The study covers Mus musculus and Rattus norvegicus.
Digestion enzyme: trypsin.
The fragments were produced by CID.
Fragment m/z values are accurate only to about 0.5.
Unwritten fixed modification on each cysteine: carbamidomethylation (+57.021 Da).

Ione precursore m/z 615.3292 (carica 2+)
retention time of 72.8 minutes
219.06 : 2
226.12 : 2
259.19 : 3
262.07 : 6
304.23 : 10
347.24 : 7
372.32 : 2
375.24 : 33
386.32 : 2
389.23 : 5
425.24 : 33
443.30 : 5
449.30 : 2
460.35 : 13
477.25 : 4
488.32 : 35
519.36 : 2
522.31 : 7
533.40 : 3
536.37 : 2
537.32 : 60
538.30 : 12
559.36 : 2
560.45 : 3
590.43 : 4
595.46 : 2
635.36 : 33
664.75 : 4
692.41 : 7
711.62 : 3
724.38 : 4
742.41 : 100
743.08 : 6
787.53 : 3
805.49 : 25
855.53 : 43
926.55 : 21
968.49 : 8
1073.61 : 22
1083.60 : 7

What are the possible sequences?
GVFAIFGLYDK 0.99

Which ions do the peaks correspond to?
262.07 y2, 304.23 b3, 347.24 a4, 375.24 b4, 425.24 y3, 460.35 a5, 488.32 b5, 537.32 y9 2+, 538.30 y4, 595.46 y5, 635.36 b6, 692.41 b7, 724.38 y6-H2O, 742.41 y6, 787.53 b8-H2O, 805.49 b8, 855.53 y7, 926.55 y8, 968.49 b9, 1073.61 y9, 1083.60 b10

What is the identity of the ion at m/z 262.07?
The ion y2 accounts for m/z 262.07: the last 2 residues (DK), charge 1+.

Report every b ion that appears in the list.
b3, b4, b5, b6, b7, b8, b9 and b10.